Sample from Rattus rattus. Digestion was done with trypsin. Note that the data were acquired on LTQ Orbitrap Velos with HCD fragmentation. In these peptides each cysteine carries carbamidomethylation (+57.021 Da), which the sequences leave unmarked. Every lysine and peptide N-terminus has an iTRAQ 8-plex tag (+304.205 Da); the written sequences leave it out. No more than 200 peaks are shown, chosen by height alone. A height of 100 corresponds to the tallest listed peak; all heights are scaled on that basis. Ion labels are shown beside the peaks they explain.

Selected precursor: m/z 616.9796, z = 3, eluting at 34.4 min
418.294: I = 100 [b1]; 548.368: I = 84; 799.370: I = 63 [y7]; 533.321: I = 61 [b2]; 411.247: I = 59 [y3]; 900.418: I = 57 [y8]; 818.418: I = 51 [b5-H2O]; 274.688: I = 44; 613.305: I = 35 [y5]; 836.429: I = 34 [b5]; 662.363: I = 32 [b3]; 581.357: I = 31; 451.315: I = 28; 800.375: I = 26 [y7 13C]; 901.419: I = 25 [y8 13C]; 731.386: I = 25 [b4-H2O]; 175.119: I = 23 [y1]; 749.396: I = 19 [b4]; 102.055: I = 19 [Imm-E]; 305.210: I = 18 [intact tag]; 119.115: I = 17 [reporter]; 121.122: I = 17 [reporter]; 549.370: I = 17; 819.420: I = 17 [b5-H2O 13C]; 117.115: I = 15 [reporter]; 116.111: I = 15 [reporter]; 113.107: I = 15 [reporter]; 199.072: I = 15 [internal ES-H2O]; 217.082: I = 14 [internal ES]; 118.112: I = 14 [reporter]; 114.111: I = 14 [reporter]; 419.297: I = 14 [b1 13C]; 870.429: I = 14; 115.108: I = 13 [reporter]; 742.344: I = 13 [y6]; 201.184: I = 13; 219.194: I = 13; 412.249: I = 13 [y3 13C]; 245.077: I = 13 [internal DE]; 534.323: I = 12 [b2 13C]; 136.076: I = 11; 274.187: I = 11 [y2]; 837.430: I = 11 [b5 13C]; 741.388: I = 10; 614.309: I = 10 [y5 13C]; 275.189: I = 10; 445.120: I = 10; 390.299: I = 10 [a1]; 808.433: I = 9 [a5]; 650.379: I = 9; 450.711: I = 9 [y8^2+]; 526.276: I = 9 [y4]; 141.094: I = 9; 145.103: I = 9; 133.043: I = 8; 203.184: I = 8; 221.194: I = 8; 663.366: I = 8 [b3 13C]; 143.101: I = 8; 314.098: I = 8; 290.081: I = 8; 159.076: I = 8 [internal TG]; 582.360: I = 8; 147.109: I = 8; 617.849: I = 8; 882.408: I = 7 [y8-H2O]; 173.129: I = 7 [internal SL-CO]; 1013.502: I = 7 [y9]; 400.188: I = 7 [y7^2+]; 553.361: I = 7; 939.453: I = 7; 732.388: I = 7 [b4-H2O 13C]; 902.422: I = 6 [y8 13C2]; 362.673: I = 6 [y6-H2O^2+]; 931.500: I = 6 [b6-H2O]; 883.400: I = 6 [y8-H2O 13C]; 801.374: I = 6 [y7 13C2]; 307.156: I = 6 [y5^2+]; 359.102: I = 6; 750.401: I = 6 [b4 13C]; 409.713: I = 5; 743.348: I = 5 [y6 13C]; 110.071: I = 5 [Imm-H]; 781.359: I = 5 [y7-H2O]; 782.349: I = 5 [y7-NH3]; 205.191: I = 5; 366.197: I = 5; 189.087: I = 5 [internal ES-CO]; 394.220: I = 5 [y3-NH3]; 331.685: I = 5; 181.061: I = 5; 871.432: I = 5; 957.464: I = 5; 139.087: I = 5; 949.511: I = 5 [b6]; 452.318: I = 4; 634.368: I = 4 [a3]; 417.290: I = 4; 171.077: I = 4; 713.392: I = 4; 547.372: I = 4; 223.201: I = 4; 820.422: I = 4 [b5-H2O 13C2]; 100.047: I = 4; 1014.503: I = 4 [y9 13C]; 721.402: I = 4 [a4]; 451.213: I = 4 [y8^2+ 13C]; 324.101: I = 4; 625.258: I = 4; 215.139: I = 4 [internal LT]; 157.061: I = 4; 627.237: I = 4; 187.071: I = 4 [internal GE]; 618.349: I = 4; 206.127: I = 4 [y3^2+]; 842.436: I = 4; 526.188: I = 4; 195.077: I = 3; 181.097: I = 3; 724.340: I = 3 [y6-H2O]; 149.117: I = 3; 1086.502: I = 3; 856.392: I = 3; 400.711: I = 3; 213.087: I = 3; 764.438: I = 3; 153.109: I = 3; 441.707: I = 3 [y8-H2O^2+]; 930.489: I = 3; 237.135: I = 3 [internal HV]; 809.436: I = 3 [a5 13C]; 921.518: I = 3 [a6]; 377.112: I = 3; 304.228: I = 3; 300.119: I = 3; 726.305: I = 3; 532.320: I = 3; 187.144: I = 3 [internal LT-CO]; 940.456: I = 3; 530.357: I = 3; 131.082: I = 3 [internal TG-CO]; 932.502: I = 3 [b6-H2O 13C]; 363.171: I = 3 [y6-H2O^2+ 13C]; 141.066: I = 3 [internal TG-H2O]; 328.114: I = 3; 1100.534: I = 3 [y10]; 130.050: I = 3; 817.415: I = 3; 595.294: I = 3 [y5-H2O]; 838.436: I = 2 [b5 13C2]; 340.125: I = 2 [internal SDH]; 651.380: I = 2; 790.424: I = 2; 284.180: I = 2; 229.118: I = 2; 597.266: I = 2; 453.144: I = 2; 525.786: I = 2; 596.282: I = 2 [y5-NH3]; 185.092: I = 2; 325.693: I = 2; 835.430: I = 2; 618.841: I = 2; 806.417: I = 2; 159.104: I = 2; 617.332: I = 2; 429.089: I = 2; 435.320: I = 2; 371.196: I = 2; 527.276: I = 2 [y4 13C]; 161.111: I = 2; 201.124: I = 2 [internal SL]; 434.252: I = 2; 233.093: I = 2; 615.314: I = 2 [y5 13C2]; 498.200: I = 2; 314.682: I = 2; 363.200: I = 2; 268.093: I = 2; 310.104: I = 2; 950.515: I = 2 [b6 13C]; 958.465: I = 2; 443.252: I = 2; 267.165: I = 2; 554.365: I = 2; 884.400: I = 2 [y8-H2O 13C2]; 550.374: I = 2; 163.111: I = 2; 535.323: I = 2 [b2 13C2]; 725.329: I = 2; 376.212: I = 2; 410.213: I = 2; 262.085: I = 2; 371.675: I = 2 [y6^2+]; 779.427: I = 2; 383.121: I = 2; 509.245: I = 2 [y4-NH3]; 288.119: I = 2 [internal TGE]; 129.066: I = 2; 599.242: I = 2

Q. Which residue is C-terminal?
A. That is arginine (R).

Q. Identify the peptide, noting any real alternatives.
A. IDESSLTGESDHVR, probability 99%

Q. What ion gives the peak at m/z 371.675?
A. m/z 371.675 is y6^2+: the last 6 residues (ESDHVR), charge 2+.

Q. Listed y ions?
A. y1, y2, y3, y4, y5, y6, y7, y8, y9 and y10.

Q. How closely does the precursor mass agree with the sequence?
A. Theoretical m/z 616.9795; mass error +0.1 ppm.